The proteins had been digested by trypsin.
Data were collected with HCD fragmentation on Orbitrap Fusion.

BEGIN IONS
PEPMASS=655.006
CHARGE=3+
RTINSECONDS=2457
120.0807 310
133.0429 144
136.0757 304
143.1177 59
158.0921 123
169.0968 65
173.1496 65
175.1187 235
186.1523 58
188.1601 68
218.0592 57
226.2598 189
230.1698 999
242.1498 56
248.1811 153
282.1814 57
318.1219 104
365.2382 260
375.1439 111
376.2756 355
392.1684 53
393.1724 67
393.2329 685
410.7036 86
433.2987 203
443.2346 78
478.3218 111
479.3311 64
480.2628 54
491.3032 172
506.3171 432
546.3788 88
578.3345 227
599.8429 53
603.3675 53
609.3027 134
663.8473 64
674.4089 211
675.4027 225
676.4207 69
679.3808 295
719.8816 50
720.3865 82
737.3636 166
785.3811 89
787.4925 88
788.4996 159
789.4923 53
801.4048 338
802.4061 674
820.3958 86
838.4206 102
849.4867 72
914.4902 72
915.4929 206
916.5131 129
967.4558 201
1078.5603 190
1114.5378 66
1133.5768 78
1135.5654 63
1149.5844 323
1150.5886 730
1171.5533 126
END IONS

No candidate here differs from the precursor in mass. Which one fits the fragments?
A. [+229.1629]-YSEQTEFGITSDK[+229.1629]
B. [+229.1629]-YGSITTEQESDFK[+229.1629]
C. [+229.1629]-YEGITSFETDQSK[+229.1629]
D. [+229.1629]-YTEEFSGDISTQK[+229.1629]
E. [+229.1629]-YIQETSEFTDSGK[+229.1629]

A, i.e. [+229.1629]-YSEQTEFGITSDK[+229.1629].

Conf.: confident, 99%
Peak assignments:
120.0807  imm(F)
136.0757  imm(Y)
230.1698  tag ion
365.2382  a1
376.2756  y1
393.2329  b1
480.2628  b2
491.3032  y2
578.3345  y3
609.3027  b3
679.3808  y4
737.3636  b4
820.3958  b5-H2O
838.4206  b5
849.4867  y6
967.4558  b6
1114.5378  b7
1171.5533  b8